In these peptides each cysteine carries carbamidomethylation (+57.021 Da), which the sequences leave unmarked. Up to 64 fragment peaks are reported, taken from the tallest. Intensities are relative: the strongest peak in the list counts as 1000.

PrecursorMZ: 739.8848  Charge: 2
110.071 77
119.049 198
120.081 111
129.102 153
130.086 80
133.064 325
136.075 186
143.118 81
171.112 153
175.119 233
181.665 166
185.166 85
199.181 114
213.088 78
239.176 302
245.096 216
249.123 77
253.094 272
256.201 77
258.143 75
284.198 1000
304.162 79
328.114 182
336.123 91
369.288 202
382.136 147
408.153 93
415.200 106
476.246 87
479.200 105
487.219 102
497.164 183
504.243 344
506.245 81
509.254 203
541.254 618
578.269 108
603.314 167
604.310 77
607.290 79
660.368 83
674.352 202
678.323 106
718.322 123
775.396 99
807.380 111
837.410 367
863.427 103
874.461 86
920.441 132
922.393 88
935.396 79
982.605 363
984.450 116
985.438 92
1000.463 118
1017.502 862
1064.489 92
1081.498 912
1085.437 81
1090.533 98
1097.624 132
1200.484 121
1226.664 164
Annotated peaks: 504.243 is y4 | 603.314 is y5 +V | 674.352 is y6 +A | 837.410 is y7 +Y | 984.450 is y8 +M[Oxidation] | 1081.498 is y9 +P | 541.254 is y9^2+ | 171.112 is b2 +LG | 284.198 is b3 +L | 129.102 is y1-H2O | 130.086 is y1-NH3 | 487.219 is y4-NH3 | 1017.502 is y9-CH4SO | 1064.489 is y9-NH3 | 509.254 is y9-CH4SO^2+ | 143.118 is a2 | 256.201 is a3 | 479.200 is internal PM[Oxidation]YA | 578.269 is internal PM[Oxidation]YAV | 136.075 is Y immonium
Hits: {"LGLLPM[Oxidation]YAVNQDK at M+1": "90%"}
PTMs: oxidation on M6
Share of listed intensity explained: 50%
Bond coverage: 8 of 12
Residues the ladder does not order: L1-G2, N10-K13

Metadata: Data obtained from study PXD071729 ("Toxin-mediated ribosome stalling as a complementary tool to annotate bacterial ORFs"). Organism: Mycobacterium tuberculosis H37Rv. enzyme=trypsin. Run on Orbitrap Eclipse.